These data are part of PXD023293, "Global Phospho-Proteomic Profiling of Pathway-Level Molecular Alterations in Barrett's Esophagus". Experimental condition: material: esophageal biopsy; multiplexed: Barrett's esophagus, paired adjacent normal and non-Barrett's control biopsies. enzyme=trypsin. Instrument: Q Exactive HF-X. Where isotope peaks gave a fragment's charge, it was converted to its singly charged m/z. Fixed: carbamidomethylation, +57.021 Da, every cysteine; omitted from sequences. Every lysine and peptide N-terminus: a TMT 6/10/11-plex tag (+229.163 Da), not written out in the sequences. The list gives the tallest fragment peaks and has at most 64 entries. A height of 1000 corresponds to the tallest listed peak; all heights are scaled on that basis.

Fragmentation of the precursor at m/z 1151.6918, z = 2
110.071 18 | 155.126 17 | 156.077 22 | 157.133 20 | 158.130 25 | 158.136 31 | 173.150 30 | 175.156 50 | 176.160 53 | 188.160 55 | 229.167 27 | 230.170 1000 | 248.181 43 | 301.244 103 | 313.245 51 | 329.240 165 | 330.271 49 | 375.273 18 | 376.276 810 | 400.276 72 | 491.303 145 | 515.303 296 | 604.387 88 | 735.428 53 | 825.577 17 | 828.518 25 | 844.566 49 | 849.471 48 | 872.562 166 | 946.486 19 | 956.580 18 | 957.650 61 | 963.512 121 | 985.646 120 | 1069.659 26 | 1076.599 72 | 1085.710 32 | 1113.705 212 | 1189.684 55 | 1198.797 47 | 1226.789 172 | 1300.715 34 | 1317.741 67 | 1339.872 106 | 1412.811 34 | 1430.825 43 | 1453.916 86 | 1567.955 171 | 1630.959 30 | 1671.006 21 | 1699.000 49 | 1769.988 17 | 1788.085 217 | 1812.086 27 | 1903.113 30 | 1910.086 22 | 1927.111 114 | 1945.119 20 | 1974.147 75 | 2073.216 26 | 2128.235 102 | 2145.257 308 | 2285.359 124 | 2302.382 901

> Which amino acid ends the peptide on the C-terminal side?
K, that is, lysine.

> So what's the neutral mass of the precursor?
2301.369 Da, the result of (m/z minus 1.00728) times 2.

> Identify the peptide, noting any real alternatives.
  VADKIQLINNMLDK [0.99]

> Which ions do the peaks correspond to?
376.276 (y1+), 491.303 (y2+), 604.387 (y3+), 735.428 (y4+), 849.471 (y5+), 963.512 (y6+), 1076.599 (y7+), 1189.684 (y8+), 1317.741 (y9+), 1430.825 (y10+), 1788.085 (y11+), 1903.113 (y12+), 1974.147 (y13+), 329.240 (b1+), 400.276 (b2+), 515.303 (b3+), 872.562 (b4+), 985.646 (b5+), 1113.705 (b6+), 1226.789 (b7+), 1339.872 (b8+), 1453.916 (b9+), 1567.955 (b10+), 1699.000 (b11+), 1812.086 (b12+), 1927.111 (b13+), 946.486 (y6-NH3+), 1300.715 (y9-NH3+), 1412.811 (y10-H2O+), 1910.086 (b13-NH3+), 301.244 (a1+), 844.566 (a4+), 957.650 (a5+), 1085.710 (a6+), 1198.797 (a7+), 1671.006 (a11+), 2302.382 (p+), 230.170 (cleaved tag)

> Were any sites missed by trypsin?
Missed cleavage count: 1; located after K4.

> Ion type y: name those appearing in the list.
y1, y2, y3, y4, y5, y6, y7, y8, y9, y10, y11, y12 and y13.

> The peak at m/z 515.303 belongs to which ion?
m/z 515.303 = b3+; the first 3 residues (VAD), charge 1+.

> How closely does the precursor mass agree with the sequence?
Theoretical m/z 1151.6922; mass error -0.4 ppm.